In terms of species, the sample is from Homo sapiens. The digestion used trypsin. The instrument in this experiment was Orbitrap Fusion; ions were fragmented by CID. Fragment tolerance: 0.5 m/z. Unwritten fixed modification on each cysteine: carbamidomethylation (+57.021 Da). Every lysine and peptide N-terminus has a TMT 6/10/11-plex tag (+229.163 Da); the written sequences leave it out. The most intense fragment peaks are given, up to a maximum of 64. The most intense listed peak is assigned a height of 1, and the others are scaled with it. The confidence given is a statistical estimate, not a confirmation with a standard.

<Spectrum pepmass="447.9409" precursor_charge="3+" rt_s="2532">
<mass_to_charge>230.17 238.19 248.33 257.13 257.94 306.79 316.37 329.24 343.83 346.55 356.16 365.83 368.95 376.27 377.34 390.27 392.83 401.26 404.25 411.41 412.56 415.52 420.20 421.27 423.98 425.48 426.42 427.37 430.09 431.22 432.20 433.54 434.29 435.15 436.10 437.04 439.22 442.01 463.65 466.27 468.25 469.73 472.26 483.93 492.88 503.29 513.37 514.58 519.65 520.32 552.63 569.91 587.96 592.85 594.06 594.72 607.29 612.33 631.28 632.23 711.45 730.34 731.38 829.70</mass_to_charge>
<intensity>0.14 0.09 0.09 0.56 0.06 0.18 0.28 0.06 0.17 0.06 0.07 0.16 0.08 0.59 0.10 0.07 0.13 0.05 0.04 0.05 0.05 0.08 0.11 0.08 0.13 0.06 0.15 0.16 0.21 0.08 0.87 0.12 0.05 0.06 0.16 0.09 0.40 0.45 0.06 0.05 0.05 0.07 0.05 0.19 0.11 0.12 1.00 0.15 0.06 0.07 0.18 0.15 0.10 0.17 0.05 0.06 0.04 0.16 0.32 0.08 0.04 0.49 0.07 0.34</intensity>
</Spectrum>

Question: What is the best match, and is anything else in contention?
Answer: CIQVVHK 99%

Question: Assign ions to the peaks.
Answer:
257.13,y(2)++
306.79,y(3)++
356.16,y(4)++
365.83,b(4)++
376.27,y(1)
377.34,y(1) isotope
390.27,b(1)
415.52,b(5)++
420.20,y(5)++
442.01,precursor-H2O+++
483.93,b(6)++
503.29,b(2)
513.37,y(2)
612.33,y(3)
631.28,b(3)
632.23,b(3) isotope
711.45,y(4)
730.34,b(4)
731.38,b(4) isotope

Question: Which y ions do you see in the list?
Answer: y1, y2, y3, y4 and y5.